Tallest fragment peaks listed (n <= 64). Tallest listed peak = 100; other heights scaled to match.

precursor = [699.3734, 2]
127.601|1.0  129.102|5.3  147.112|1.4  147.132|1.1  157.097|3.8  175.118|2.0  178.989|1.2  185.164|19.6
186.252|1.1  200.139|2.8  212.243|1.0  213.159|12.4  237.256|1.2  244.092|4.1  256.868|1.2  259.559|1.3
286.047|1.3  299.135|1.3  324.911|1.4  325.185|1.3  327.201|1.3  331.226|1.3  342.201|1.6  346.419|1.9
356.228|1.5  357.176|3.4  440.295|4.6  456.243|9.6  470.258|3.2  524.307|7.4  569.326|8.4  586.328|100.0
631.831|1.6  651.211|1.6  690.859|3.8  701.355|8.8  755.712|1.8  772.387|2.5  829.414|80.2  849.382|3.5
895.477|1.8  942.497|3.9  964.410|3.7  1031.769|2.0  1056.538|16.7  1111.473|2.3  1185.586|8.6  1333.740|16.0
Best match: VLENLGADPSNIR
Conf.: firm, 99%
Modified residues: none
Elemental formula: C59H100N18O21
Theoretical neutral mass: 1396.7310 Da
Explained intensity: 79%
Neutral mass: 1396.732 Da
Peak labels: 175.118 y1, 586.328 y5, 701.355 y6, 772.387 y7, 829.414 y8, 942.497 y9, 1056.538 y10, 1185.586 y11, 213.159 b2, 342.201 b3, 456.243 b4, 569.326 b5, 185.164 a2, 690.859 prec-NH3++, 244.092 int(EN), 299.135 int(PSN), 357.176 int(LEN), 470.258 int(LENL)

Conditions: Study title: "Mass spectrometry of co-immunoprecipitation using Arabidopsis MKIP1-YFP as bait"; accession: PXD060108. Source species: Arabidopsis thaliana. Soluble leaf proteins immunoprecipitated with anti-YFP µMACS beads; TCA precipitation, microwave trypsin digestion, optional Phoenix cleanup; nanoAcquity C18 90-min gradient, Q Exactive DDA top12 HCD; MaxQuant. Recorded for this sample: strain: Col-0; extract: anti-YFP co-immunoprecipitate. Protease: trypsin. These spectra were measured on Q Exactive. Processing: isotope clusters collapsed and converted to charge 1; other peaks left as measured.